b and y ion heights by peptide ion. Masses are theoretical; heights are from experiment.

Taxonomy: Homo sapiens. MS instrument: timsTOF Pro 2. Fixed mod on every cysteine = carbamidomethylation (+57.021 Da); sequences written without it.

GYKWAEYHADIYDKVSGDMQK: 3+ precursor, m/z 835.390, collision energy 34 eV
[
406.212;0.33 (y3)
446.731;0.54 (y8++)
535.266;0.64 (b4)
578.260;0.61 (y5)
611.270;0.58 (b10++)
642.319;0.51 (y11++)
665.292;0.72 (y6)
735.346;0.37 (b6)
735.351;0.30 (y13++)
885.412;0.17 (y15++)
985.452;1.00 (y17++)
1007.483;0.45 (y9)
1078.491;0.14 (y18++)
1142.539;0.16 (y19++)
1170.546;0.91 (y10)
1179.528;0.16 (b20++)
1398.657;0.16 (y12)
]

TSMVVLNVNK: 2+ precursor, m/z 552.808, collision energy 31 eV
[
261.156;0.25 (y2)
360.224;0.50 (y3)
419.196;0.50 (b4)
474.267;0.64 (y4)
518.264;0.49 (b5)
587.351;1.00 (y5)
686.420;0.62 (y6)
785.488;0.13 (y7)
916.528;0.11 (y8)
]

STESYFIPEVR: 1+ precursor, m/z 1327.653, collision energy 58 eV
[
274.187;0.59 (y2)
613.367;0.31 (y5)
828.377;0.51 (b7)
1010.531;0.31 (y8)
1139.573;1.00 (y9)
]

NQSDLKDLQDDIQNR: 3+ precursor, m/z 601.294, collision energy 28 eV
[
243.109;0.64 (b2)
417.220;1.00 (y3)
445.168;0.32 (b4)
530.305;0.90 (y4)
622.815;0.12 (y10++)
645.331;0.69 (y5)
679.357;0.60 (y11++)
736.871;0.26 (y12++)
760.358;0.32 (y6)
780.387;0.96 (y13++)
844.416;0.40 (y14++)
888.417;0.27 (y7)
914.458;0.26 (b8)
1001.501;0.65 (y8)
1116.528;0.54 (y9)
]

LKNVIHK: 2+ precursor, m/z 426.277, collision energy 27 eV
[
284.172;0.45 (y2)
356.229;0.19 (b3)
397.256;0.36 (y3)
455.298;0.39 (b4)
496.324;0.40 (y4)
610.367;1.00 (y5)
738.462;0.20 (y6)
]

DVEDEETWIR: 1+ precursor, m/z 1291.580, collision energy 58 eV
[
474.282;0.64 (y3)
704.373;0.49 (y5)
818.305;0.64 (b7)
833.415;0.64 (y6)
948.442;1.00 (y7)
1176.553;0.22 (y9)
]

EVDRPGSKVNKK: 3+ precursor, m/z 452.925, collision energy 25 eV
[
275.208;0.47 (y2)
389.251;0.19 (y3)
429.264;0.25 (y8++)
488.319;0.64 (y4)
500.246;0.50 (b4)
507.314;0.31 (y9++)
541.783;0.17 (b10++)
564.828;1.00 (y10++)
605.831;0.67 (b11++)
614.362;0.53 (y11++)
616.414;0.15 (y5)
654.321;0.18 (b6)
703.446;0.30 (y6)
741.353;0.24 (b7)
869.448;0.29 (b8)
1082.559;0.08 (b10)
]